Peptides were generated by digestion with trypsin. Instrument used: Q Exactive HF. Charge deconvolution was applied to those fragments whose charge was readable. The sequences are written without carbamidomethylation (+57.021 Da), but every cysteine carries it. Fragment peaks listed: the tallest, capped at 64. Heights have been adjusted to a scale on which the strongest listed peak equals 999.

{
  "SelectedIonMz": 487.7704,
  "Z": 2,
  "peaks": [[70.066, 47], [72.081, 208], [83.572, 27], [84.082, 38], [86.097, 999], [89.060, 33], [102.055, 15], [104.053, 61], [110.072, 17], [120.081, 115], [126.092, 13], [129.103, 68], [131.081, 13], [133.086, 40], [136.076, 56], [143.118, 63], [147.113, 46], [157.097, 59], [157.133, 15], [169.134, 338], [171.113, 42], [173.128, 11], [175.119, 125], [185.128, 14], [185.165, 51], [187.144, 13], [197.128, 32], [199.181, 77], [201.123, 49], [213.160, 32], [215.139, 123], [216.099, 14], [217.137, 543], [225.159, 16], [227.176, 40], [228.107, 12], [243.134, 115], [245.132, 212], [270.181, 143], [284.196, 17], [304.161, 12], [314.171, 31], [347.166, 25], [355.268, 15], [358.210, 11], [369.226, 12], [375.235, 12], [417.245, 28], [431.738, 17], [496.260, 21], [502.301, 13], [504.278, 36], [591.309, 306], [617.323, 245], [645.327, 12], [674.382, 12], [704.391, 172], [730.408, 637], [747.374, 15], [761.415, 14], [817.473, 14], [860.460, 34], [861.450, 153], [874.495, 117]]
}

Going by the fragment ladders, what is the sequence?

Taking the precursor at m/z 487.7704 with its charge of 2+, we get a neutral mass of 973.526 Da.

Reading the y ions from the C-terminus, with water plus a proton (19.018) as the start:
y1 175.119: +156.101 = R
y2 304.161: +129.042 = E
y3 417.245: +113.084 = L/I
y5 617.323: +200.078 = maybe A + E; order not shown
y6 730.408: +113.085 = L/I
y7 861.450: +131.042 = M
From the end of the y ladder to the whole peptide (MH+): 113.08 = L/I

Together the steps give LML(200.078 Da)LER, with each open stretch written as its mass. L = Leu or Ile.

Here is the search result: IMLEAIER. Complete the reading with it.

EA weighs 200.080, for the gap of 200.078.
The whole peptide comes to 973.527 Da, against 973.526 measured.

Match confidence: confident, 99%
Matched peaks:
- y1+, 175.119
- y2+, 304.161
- y3+, 417.245
- y5+, 617.323
- y6+, 730.408
- y7+, 861.450
- b2+, 245.132
- a2+, 217.137
- int. AI-CO, 157.133
- int. AI, 185.128
- int. LE-CO, 215.139
- int. LE, 243.134
- int. LEA, 314.171
- immonium L/I, 86.097
- immonium E, 102.055
- immonium M, 104.053